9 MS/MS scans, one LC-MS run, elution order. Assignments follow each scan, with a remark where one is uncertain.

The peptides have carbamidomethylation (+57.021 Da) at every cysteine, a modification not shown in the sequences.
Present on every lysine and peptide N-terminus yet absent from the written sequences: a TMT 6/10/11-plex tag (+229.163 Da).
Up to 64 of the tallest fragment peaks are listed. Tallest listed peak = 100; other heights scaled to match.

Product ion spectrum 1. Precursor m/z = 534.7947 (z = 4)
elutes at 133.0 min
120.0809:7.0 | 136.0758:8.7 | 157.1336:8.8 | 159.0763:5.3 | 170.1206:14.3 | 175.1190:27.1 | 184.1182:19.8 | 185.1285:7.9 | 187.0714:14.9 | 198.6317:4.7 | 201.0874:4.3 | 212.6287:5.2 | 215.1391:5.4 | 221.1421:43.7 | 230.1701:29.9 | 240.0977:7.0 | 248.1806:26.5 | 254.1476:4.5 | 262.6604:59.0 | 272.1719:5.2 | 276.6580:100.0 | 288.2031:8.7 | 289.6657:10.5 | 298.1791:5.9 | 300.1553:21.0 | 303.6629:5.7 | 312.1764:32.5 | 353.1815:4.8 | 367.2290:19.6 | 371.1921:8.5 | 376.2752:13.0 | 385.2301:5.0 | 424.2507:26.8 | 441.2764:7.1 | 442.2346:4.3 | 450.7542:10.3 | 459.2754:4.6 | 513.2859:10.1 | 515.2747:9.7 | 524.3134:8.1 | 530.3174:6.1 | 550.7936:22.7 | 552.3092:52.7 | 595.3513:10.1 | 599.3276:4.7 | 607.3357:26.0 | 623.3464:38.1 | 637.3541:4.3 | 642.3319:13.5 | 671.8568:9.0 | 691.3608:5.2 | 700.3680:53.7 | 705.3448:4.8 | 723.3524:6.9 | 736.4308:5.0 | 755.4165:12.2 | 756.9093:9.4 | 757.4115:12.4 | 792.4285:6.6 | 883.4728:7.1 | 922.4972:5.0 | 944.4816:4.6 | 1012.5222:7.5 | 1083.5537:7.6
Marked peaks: {"175.12": "y1+ +R", "530.32": "y4+ +QAR", "450.75": "y7++ +QLE", "515.27": "y8++ +E", "550.79": "y9++ +A", "607.34": "y10++ +L", "671.86": "y11++ +E", "700.37": "y12++ +G", "756.91": "y13++ +L", "792.43": "y14++ +A", "367.23": "b1+ +H", "184.12": "b1++", "424.25": "b2+ +G", "212.63": "b2++", "552.31": "b3+ +Q", "276.66": "b3++", "623.35": "b4+ +A", "312.18": "b4++", "736.43": "b5+ +L", "922.50": "b7+ +GE", "385.23": "y3-NH3+", "513.29": "y4-NH3+", "642.33": "y5-NH3+", "755.42": "y6-NH3+", "883.47": "y7-NH3+", "1012.52": "y8-NH3+", "1083.55": "y9-NH3+", "691.36": "y12-H2O++", "303.66": "b4-NH3++", "524.31": "a3+", "595.35": "a4+", "157.13": "internal AL-CO", "159.08": "internal GE-CO", "185.13": "internal AL", "187.07": "internal GE", "201.09": "internal AE", "300.16": "internal LGE", "353.18": "internal EQL-H2O", "371.19": "internal EQL", "230.17": "tag ion", "757.41": "y13++ M+1"}
Potential peptides:
1. HGQALGELAEQLEQARR via the M+1 peak, near certain
Protein: Myosin-14 (MYH14, Q7Z406)

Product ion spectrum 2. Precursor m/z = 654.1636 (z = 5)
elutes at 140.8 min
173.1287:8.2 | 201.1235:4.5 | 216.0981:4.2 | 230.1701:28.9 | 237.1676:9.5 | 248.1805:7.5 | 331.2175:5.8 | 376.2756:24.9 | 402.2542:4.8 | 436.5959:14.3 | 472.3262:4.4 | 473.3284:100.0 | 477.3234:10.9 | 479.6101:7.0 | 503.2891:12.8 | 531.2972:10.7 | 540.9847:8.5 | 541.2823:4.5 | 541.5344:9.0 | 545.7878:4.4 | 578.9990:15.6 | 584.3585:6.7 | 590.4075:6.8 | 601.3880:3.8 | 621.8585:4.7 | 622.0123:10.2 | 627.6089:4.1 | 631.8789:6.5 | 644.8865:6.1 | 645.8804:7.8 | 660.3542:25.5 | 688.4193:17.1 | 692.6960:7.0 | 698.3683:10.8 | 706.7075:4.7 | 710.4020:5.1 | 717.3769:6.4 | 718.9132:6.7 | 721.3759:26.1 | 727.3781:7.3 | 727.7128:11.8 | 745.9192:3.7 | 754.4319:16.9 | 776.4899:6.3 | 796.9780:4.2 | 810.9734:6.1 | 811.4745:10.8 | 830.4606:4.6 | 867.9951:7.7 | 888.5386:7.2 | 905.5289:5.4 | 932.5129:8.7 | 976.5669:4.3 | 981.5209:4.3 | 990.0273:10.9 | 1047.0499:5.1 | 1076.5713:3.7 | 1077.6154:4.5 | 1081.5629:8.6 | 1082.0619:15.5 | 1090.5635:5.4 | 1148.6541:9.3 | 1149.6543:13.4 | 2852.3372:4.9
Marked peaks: {"376.28": "y1+ +K", "473.33": "y2+ +P", "237.17": "y2++", "601.39": "y3+ +Q", "688.42": "y4+ +S", "888.54": "y6+ +SL", "436.60": "b9+++", "718.91": "b10++ +E", "479.61": "b10+++", "754.43": "b11++ +A", "503.29": "b11+++", "810.97": "b12++ +I", "540.98": "b12+++", "868.00": "b13++ +N", "579.00": "b13+++", "932.51": "b14++ +E", "622.01": "b14+++", "990.03": "b15++ +D", "660.35": "b15+++", "1047.05": "b16++ +N", "698.37": "b16+++", "1090.56": "b17++ +S", "727.38": "b17+++", "584.36": "y3-NH3+", "645.88": "b9-NH3++", "710.40": "b10-NH3++", "745.92": "b11-NH3++", "981.52": "b15-NH3++", "1081.56": "b17-H2O++", "1082.06": "b17-NH3++", "173.13": "internal SL-CO", "201.12": "internal SL", "216.10": "internal SQ", "230.17": "tag ion", "727.71": "b17+++ M+1", "811.47": "b12++ M+1"}
Potential peptides:
1. NRPNRLIVDEAINEDNSVVSLSQPK via the M+1 peak, near certain
Protein: Transitional endoplasmic reticulum ATPase (VCP, P55072)

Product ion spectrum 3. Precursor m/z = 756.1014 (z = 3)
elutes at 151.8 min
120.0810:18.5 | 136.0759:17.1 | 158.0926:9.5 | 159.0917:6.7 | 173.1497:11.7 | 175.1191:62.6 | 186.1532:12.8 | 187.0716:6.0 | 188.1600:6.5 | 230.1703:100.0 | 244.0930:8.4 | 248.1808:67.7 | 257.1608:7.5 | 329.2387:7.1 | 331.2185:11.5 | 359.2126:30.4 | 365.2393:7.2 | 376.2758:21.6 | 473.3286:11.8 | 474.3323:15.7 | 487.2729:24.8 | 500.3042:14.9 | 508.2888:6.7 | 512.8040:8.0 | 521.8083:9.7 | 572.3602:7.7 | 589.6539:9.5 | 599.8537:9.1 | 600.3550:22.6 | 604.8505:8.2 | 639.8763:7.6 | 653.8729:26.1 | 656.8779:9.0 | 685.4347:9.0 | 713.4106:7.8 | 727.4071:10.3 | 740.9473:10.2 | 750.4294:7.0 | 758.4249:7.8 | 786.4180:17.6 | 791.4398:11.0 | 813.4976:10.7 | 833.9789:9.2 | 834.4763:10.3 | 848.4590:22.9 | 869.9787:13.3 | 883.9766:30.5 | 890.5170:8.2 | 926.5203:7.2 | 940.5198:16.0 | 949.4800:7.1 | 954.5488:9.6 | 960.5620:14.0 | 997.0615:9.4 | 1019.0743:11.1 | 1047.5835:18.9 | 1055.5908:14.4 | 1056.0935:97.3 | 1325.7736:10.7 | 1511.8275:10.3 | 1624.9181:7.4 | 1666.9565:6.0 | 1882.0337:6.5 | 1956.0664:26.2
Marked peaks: {"175.12": "y1+ +R", "685.43": "y6+", "813.50": "y7+ +Q", "960.56": "y8+ +F", "740.95": "y10++ +YK", "1666.96": "y12+ +GE", "833.98": "y12++", "890.52": "y13++ +L", "954.55": "y14++ +Q", "359.21": "b1+ +E", "487.27": "b2+ +Q", "600.36": "b3+ +L", "786.42": "b5+ +GE", "949.48": "b6+ +Y", "653.87": "b7++ +K", "727.41": "b8++ +F", "791.44": "b9++ +Q", "848.46": "b10++ +N", "883.98": "b11++ +A", "940.52": "b12++ +L", "997.06": "b13++ +L", "158.09": "y1-NH3+", "257.16": "y2-NH3+", "331.22": "a1+", "572.36": "a3+", "758.42": "a5+", "750.43": "precursor-NH3+++", "187.07": "internal GE", "120.08": "imm(F)", "136.08": "imm(Y)", "230.17": "tag ion", "834.48": "y12++ M+1"}
Potential peptides:
1. EQLGEYKFQNALLVR, near certain
Precursor error: -2.8 ppm
Protein: Albumin (ALB, P02768)

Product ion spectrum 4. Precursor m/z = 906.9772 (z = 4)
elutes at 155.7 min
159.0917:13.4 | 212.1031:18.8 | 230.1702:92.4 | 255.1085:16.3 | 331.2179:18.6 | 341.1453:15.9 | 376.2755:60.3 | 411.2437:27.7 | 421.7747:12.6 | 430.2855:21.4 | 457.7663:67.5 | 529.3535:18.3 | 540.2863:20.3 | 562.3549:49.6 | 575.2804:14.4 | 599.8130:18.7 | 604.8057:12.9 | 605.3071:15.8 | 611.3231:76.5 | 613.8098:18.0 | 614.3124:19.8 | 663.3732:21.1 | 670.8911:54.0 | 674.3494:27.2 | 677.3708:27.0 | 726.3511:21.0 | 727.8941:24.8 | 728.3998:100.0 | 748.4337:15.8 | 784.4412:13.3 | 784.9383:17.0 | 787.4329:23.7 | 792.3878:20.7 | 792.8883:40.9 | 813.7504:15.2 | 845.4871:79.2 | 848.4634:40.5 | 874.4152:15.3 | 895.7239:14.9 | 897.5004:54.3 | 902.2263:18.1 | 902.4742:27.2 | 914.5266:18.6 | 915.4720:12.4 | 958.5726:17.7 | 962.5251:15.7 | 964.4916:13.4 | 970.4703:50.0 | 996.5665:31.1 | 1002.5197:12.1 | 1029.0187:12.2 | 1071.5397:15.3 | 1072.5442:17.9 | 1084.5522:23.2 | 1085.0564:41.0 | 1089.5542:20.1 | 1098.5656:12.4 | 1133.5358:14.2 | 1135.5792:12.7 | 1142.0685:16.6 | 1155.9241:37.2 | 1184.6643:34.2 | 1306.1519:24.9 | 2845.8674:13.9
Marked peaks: {"376.28": "y1+ +K", "562.35": "y2+ +W", "748.43": "y3+ +W", "845.49": "y4+ +P", "958.57": "y5+ +L", "1184.66": "y7+ +PE", "670.89": "y8++ +R", "728.40": "y9++ +D", "964.49": "y13++", "1085.06": "y15++ +LQ", "1135.58": "y16++ +T", "331.22": "b1+ +T", "430.29": "b2+ +V", "529.35": "b3+ +V", "914.53": "b6+ +NRD", "457.77": "b6++", "677.37": "b10++", "727.89": "b11++ +T", "784.44": "b12++ +L", "848.46": "b13++ +Q", "962.53": "b15++ +VE", "1084.55": "b17++ +ED", "1142.07": "b18++ +D", "813.75": "b19+++ +R", "897.50": "b6-NH3+", "996.57": "b7-NH3+", "902.23": "precursor-NH3++++", "212.10": "internal PN", "341.15": "internal PNE", "159.09": "imm(W)", "230.17": "tag ion", "784.94": "b12++ M+1", "902.47": "precursor-NH3++++ M+1"}
Potential peptides:
1. TVVNRDVPNETLQVEEDDRPELPWWK via the M+2 peak, near certain
Protein: Importin-7 (IPO7, O95373)

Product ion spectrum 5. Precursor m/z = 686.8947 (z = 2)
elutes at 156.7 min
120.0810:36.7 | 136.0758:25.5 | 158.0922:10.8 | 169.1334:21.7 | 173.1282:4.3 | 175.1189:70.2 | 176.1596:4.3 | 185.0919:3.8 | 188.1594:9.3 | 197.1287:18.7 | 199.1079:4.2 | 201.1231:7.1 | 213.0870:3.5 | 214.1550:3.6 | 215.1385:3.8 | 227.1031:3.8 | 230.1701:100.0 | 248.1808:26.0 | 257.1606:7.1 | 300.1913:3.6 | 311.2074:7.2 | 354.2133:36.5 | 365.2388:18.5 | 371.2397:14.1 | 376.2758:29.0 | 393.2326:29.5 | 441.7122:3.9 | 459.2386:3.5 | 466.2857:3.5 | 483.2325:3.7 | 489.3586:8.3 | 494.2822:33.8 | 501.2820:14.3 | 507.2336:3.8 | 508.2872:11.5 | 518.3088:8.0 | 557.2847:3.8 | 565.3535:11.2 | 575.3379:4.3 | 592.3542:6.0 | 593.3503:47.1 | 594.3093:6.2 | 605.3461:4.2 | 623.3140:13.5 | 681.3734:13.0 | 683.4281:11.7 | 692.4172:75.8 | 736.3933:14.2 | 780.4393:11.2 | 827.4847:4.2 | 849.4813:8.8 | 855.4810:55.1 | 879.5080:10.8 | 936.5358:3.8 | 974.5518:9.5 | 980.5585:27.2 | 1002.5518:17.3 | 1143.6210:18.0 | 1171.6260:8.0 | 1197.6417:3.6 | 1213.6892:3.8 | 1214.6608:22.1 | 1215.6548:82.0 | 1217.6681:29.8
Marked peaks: {"175.12": "y1+ +R", "371.24": "y3+ +PV", "518.31": "y4+ +F", "681.37": "y5+ +Y", "780.44": "y6+ +V", "879.51": "y7+ +V", "980.56": "y8+ +T", "393.23": "b1+ +Y", "494.28": "b2+ +T", "593.35": "b3+ +V", "692.42": "b4+ +V", "855.48": "b5+ +Y", "1002.55": "b6+ +F", "158.09": "y1-NH3+", "257.16": "y2-NH3+", "354.21": "y3-NH3+", "501.28": "y4-NH3+", "575.34": "b3-H2O+", "365.24": "a1+", "466.29": "a2+", "565.35": "a3+", "827.48": "a5+", "974.55": "a6+", "169.13": "internal PV-CO", "173.13": "internal TV-CO", "197.13": "internal PV", "201.12": "internal TV", "300.19": "internal TVV", "120.08": "imm(F)", "136.08": "imm(Y)", "230.17": "tag ion"}
Potential peptides:
1. YTVVYFPVR, near certain
Precursor error: -0.4 ppm
Protein: Glutathione S-transferase P (GSTP1, P09211)

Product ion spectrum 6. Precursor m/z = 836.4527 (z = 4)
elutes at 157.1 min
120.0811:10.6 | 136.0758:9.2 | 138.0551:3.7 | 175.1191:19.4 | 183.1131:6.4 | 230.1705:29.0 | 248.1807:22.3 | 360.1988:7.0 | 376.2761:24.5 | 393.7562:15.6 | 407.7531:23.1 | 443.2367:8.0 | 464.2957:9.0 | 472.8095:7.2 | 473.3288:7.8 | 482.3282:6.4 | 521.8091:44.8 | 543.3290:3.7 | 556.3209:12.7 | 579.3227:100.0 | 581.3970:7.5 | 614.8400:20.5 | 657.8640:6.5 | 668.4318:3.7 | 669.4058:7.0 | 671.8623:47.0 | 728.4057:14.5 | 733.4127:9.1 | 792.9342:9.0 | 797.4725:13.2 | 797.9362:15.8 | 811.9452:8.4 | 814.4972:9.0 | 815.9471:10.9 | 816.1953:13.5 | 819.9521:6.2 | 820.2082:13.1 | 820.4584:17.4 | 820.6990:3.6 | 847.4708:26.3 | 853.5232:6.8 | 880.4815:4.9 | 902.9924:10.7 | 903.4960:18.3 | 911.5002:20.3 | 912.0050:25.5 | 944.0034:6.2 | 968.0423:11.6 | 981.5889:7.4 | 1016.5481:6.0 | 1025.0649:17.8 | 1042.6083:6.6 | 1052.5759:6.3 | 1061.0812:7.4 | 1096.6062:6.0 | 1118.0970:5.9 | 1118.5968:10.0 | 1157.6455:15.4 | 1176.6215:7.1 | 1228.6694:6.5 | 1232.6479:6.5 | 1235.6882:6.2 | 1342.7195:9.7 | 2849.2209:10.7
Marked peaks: {"175.12": "y1+ +R", "360.20": "y3+ +NA", "814.50": "b5+", "407.75": "b5++", "464.30": "b6++ +L", "1042.61": "b7+ +D", "521.81": "b7++", "1157.65": "b8+ +D", "579.32": "b8++", "1228.67": "b9+ +A", "614.84": "b9++", "1342.72": "b10+ +N", "671.86": "b10++", "728.41": "b11++ +L", "443.24": "y4-CH4SO+", "556.32": "y5-CH4SO+", "669.41": "y6-CH4SO+", "853.52": "y8-CH4SO+", "981.59": "y9-CH4SO+", "1096.61": "y10-CH4SO+", "482.33": "b2-NH3+", "581.40": "b3-NH3+", "668.43": "b4-NH3+", "797.47": "b5-NH3+", "819.95": "precursor-CH4SO++++", "230.17": "tag ion", "820.21": "precursor-CH4SO++++ M+1", "820.46": "precursor-CH4SO++++ M+2"}
Potential peptides:
1. RLVSELDDANLQVENVRDQALILM(ox)NAR via the M+2 peak, likely
2. RLVSELDDANLQ(deam)VENVRDQALILM(ox)NAR via the M+1 peak, long shot
Protein: Utrophin (UTRN, P46939)

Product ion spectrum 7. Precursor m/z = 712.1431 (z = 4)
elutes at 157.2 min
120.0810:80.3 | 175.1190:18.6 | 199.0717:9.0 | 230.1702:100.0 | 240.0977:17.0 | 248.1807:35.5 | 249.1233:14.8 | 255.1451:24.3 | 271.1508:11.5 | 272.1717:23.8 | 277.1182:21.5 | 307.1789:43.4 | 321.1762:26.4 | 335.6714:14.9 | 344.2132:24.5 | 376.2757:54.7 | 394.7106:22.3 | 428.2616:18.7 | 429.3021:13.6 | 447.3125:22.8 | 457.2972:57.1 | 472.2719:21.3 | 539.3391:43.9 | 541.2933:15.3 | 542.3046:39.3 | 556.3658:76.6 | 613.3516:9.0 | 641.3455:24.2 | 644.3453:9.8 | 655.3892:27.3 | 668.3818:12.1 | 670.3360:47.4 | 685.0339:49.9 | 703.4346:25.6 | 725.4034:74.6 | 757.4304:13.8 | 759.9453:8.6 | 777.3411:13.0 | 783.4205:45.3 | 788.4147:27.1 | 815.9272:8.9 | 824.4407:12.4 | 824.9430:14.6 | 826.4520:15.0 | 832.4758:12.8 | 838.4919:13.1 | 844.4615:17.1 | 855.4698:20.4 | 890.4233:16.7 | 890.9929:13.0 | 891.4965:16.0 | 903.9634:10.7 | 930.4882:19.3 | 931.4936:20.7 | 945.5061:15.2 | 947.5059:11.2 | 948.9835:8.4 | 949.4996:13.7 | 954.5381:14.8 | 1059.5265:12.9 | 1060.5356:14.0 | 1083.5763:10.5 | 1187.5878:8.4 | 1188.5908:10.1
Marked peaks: {"175.12": "y1+ +R", "272.17": "y2+ +P", "428.26": "y4+ +GV", "542.30": "y5+ +N", "655.39": "y6+ +L", "855.47": "y8+ +AE", "954.54": "y9+ +V", "1083.58": "y10+ +E", "344.21": "b1+ +N", "457.30": "b2+ +L", "556.37": "b3+ +V", "703.43": "b4+ +F", "832.48": "b5+ +E", "947.51": "b6+ +D", "824.44": "b10++", "945.51": "b12++ +LE", "255.15": "y2-NH3+", "539.34": "b3-NH3+", "815.93": "b10-NH3++", "429.30": "a2+", "120.08": "imm(F)", "230.17": "tag ion", "824.94": "b10++ M+1"}
Potential peptides:
1. NLVFEDNDNKLEVAELNGVPR via the M+2 peak, very likely
Protein: Plakophilin-2 (PKP2, Q99959)

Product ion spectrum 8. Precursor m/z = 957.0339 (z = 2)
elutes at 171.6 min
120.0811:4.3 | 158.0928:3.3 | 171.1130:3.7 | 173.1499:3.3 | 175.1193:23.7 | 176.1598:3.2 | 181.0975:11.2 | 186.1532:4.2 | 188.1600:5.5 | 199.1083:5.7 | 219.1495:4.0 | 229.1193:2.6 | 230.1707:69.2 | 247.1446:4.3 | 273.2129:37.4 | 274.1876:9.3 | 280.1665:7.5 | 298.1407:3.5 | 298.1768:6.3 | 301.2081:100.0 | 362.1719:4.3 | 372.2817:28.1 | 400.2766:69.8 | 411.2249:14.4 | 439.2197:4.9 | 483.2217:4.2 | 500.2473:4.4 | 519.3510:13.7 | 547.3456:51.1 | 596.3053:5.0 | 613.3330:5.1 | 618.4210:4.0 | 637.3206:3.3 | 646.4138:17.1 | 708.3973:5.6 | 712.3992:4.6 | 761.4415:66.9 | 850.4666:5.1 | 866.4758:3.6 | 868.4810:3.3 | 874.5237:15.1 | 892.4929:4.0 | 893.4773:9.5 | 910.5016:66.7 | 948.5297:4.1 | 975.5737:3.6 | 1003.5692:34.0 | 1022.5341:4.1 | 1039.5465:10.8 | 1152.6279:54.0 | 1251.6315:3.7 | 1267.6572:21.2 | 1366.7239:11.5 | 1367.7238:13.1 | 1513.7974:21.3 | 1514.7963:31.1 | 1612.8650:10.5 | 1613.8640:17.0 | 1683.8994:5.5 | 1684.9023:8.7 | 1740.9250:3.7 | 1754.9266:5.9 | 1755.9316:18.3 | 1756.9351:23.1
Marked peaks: {"175.12": "y1+ +R", "274.19": "y2+ +V", "500.25": "y4+ +D(-h2o)E", "613.33": "y5+ +I", "712.40": "y6+ +V", "910.50": "y8+ +PT", "1039.55": "y9+ +E", "1152.63": "y10+ +L", "1267.66": "y11+ +D", "1366.72": "y12+ +V", "1513.80": "y13+ +F", "1612.87": "y14+ +V", "301.21": "b1+ +A", "400.28": "b2+ +V", "547.35": "b3+ +F", "646.41": "b4+ +V", "761.44": "b5+ +D", "874.52": "b6+ +L", "1003.57": "b7+ +E", "158.09": "y1-NH3+", "483.22": "y4-NH3+", "596.31": "y5-NH3+", "892.49": "y8-H2O+", "893.48": "y8-NH3+", "273.21": "a1+", "372.28": "a2+", "519.35": "a3+", "618.42": "a4+", "975.57": "a7+", "948.53": "precursor-NH3++", "171.11": "internal PT-CO", "181.10": "internal PT-H2O", "199.11": "internal PT", "219.15": "internal VF-CO", "229.12": "internal DL", "247.14": "internal VF", "280.17": "internal PTV-H2O", "298.18": "internal PTV", "362.17": "internal FVD", "411.22": "internal TVID(-h2o)", "439.22": "internal VID(-h2o)E", "637.32": "internal PTVID(-h2o)E", "120.08": "imm(F)", "230.17": "tag ion", "1367.72": "y12+ M+1", "1514.80": "y13+ M+1", "1613.86": "y14+ M+1"}
Potential peptides:
1. AVFVDLEPTVID(-h2o)EVR, toss-up
2. AVFVDLEPTVIDE(-h2o)VR, long shot

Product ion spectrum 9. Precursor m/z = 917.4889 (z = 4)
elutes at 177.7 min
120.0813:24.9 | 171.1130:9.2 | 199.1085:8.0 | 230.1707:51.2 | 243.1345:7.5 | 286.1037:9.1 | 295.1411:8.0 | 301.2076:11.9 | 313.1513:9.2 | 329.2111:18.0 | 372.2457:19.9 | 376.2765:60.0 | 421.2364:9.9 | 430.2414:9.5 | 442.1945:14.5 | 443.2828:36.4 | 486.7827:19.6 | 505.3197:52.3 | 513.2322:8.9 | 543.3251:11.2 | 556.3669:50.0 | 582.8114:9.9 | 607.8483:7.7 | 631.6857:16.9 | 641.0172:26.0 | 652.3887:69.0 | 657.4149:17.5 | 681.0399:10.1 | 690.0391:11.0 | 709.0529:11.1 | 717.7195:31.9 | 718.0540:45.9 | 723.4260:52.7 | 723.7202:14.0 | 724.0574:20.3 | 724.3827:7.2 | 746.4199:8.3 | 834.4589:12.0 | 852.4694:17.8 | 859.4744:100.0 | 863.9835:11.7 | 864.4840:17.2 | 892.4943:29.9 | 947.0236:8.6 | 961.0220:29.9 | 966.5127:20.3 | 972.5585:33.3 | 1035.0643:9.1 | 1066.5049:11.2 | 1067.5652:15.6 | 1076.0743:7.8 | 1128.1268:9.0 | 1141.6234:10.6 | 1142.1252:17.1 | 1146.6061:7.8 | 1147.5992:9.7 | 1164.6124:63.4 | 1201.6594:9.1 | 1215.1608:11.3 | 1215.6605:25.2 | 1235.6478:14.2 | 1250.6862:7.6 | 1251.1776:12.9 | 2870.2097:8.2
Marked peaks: {"376.28": "y1+ +K", "505.32": "y2+ +E", "652.39": "y3+ +F", "723.43": "y4+ +A", "852.47": "y5+ +E", "966.51": "y6+ +N", "1067.57": "y7+ +T", "1164.61": "y8+ +P", "582.81": "y8++", "1235.65": "y9+ +A", "301.21": "b1+ +A", "372.25": "b2+ +A", "443.28": "b3+ +A", "556.37": "b4+ +I", "657.41": "b5+ +T", "859.47": "b7+ +SD", "972.56": "b8+ +I", "863.98": "b15++", "892.49": "b16++ +G", "961.02": "b17++ +H", "641.02": "b17+++", "690.04": "b18+++ +F", "723.72": "b19+++ +T", "1141.62": "b20++ +L", "1215.16": "b21++ +F", "1250.69": "b22++ +A", "834.46": "y5-H2O+", "1146.61": "y8-H2O+", "1076.07": "b19-H2O++", "171.11": "internal LG", "199.11": "internal PT", "243.13": "internal LE", "295.14": "internal PTN-H2O", "313.15": "internal PTN", "442.19": "internal PTNE", "513.23": "internal PTNEA", "120.08": "imm(F)", "230.17": "tag ion", "724.06": "b19+++ M+1", "864.48": "b15++ M+1", "1142.13": "b20++ M+1", "1215.66": "b21++ M+1", "1251.18": "b22++ M+1"}
Potential peptides:
1. AAAITSDILEALGRDGHFTLFAPTNEAFEK via the M+3 peak, near certain
Protein: Periostin (POSTN, Q15063)

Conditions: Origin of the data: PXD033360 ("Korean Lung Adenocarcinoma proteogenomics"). The origin of the sample is Homo sapiens. The proteins underwent trypsin digestion. MS instrument: Q Exactive | fragmentation: HCD.